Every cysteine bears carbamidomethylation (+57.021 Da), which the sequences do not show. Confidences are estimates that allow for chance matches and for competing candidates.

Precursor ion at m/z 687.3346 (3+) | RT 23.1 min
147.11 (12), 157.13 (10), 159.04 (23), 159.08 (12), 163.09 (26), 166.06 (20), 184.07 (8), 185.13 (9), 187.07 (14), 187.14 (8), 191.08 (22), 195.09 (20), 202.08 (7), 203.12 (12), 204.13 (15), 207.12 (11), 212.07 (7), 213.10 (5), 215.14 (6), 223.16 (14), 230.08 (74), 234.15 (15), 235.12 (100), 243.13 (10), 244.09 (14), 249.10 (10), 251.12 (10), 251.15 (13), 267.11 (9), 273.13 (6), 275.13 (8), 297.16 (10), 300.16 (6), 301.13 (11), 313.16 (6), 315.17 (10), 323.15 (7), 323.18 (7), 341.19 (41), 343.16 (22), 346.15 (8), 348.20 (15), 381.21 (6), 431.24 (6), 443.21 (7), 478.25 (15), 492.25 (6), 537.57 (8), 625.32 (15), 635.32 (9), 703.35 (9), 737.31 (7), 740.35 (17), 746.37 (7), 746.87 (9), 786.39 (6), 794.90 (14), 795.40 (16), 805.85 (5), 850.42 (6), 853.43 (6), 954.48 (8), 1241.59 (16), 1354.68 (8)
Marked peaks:
y1: 147.11
b1: 159.04
a2: 202.08
y2: 204.13
b2-H2O: 212.07
b2: 230.08
y5++: 313.16
a3: 315.17
y3-H2O: 323.18
y3: 341.19
b3: 343.16
int PHI: 348.20
y4: 478.25
y5: 625.32
int PHISAE: 635.32
y6: 740.35
y13++: 746.37
y13++ 13C: 746.87
y14++: 794.90
y14++ 13C: 795.40
y15-H2O++: 850.42
y7: 853.43
y8: 954.48
y11: 1241.59
y12: 1354.68
Best match: (+43.01)-DALEPHISAETLDFHHGK, 90%
PTMs: carbamylation on the N-terminus
Chemical formula: C90H134N26O30
Theoretical neutral mass: 2058.9759 Da
Mass error: +2.9 ppm
Share of listed intensity explained: 44%
Backbone bonds with an ion: 15 of 17
Precursor neutral mass: 2058.982 Da

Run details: Sampled organism(s): Vibrio anguillarum. Proteins were proteolysed with trypsin. Fragmentation by HCD; spectra measured on Q Exactive.